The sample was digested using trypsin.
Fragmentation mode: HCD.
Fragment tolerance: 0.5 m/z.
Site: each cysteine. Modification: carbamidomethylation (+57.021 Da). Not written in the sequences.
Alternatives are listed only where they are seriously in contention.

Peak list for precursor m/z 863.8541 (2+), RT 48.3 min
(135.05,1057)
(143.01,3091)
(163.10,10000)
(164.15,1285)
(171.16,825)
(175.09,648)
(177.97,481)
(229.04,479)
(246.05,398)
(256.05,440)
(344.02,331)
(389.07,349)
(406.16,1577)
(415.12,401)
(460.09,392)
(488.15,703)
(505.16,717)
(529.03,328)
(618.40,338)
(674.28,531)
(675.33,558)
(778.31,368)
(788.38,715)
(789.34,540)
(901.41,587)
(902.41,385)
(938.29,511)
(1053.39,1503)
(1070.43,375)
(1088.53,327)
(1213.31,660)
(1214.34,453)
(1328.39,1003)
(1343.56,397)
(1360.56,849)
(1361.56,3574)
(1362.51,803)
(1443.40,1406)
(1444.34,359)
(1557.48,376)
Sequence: AVLDDCS(fo)CCLVCAR [fairly high]
Modifications: formylation on S7; Formula: C66H111N21O25S4; Explained intensity: 41%; Bonds covered: 12 of 13; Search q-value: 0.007; Precursor neutral mass: 1725.694 Da; Order not fixed by the main ion series: A1-V2
Explained peaks: a2 = 143.01 | y3 = 406.16 | y8 = 1053.39 | y11 = 1443.40 | y10 = 1328.39 | b2 = 171.16 | y4 = 505.16 | y4-17 = 488.15 | y9 = 1213.31 | y1 = 175.09 | b6 = 674.28 | y7 = 938.29 | y2-17 = 229.04 | y9 13C = 1214.34 | a3 = 256.05 | y2 = 246.05 | y6 = 778.31 | y11 13C = 1444.34 | y3-17 = 389.07 | y5 = 618.40